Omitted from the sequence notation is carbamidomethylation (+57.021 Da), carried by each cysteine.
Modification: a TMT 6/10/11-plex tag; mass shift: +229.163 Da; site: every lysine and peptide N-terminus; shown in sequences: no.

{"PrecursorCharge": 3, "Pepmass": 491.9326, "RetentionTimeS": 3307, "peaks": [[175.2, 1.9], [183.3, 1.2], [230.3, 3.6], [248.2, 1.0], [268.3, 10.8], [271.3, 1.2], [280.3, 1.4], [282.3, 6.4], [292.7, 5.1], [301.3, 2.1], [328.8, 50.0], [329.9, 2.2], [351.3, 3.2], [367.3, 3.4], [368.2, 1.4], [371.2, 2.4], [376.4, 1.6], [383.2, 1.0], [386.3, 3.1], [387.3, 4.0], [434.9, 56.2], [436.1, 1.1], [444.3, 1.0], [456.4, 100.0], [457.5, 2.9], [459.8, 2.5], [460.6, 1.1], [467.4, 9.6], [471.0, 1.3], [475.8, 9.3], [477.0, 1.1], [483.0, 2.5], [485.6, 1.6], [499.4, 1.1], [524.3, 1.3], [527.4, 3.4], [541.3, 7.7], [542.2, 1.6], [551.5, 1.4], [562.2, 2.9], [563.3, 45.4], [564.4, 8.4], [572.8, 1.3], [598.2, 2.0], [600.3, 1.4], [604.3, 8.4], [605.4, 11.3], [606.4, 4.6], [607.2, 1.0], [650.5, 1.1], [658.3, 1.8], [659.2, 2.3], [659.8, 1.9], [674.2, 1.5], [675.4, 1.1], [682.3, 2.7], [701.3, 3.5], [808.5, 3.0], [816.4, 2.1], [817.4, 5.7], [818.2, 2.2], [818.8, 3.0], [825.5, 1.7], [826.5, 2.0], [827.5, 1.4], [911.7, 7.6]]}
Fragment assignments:
ion	m/z
y(5)	541.3
y(6)	701.3
y(6)^2	351.3
y(8)^2	456.4
b(1)	367.3
b(3)	563.3
b(3)^2	282.3
b(5)^2	387.3
b(6)^2	467.4
y(5) M+1	542.2
Candidate: HPVPICPPGDR
Confidence: 0.98
PTMs: only the fixed ones; Cleavages seen: 4 of 10; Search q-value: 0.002; From protein: RING-type domain-containing protein (PAPYR_6404, A0ABQ8UFE7); Position in protein: 220-230; Organism: Paratrimastix pyriformis; Stretches of unproven order: P2-V3, P4-I5, P7-R11

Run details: In terms of species, the sample is from Paratrimastix pyriformis. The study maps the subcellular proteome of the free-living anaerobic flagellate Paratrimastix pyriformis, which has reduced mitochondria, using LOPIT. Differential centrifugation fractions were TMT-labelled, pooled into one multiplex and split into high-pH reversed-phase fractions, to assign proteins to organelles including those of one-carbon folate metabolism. Sample conditions: material: cells; tmt channels: differential centrifugation subcellular fractions (LOPIT). Digestion enzyme: trypsin. Tandem mass spectra were obtained on Orbitrap Fusion by means of CID fragmentation. Fragments were measured at unit resolution, so match them within 0.5 m/z.